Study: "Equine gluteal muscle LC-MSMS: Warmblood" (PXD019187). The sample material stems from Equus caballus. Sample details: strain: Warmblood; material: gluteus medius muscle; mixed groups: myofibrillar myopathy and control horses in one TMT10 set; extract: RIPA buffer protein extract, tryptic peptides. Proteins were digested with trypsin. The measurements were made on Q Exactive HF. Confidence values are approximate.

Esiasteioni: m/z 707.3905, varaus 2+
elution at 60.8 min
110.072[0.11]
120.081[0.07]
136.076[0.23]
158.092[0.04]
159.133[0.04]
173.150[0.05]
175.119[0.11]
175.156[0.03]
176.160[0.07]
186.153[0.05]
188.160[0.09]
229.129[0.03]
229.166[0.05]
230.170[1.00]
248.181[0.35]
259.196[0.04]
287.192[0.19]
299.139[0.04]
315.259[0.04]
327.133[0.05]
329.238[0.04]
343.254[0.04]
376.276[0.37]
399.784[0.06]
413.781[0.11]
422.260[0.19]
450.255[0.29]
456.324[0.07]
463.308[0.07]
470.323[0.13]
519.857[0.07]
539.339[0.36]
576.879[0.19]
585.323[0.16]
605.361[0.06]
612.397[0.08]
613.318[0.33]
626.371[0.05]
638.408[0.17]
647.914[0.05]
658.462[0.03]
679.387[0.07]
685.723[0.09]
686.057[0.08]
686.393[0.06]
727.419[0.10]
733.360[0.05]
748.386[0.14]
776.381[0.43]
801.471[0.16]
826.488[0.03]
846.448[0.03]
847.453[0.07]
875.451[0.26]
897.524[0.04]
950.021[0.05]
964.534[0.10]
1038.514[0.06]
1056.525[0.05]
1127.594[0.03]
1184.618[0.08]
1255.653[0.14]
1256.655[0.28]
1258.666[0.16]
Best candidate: [+229.1629]-GYYYVYK[+229.1629] [almost certain]
Mods: a TMT 6/10/11-plex tag on the N-terminus and a TMT 6/10/11-plex tag on K7
Elemental formula: C65[13C]8H102N10[15N]2O16
Share of listed intensity explained: 57%
Protein match: Voltage-dependent L-type calcium channel subunit alpha (CACNA1S, A0A9L0TDV1)
Taxon: Equus caballus
Residues whose order the peaks leave open: none
Explained peaks: {"376.276": "y1", "539.339": "y2", "638.408": "y3", "801.471": "y4", "964.534": "y5", "1127.594": "y6", "287.192": "b1", "450.255": "b2", "613.318": "b3", "776.381": "b4", "875.451": "b5", "1038.514": "b6", "259.196": "a1", "422.260": "a2", "585.323": "a3", "748.386": "a4", "847.453": "a5", "299.139": "internal-YY-28", "327.133": "internal-YY", "136.076": "imm. Y", "230.170": "intact tag"}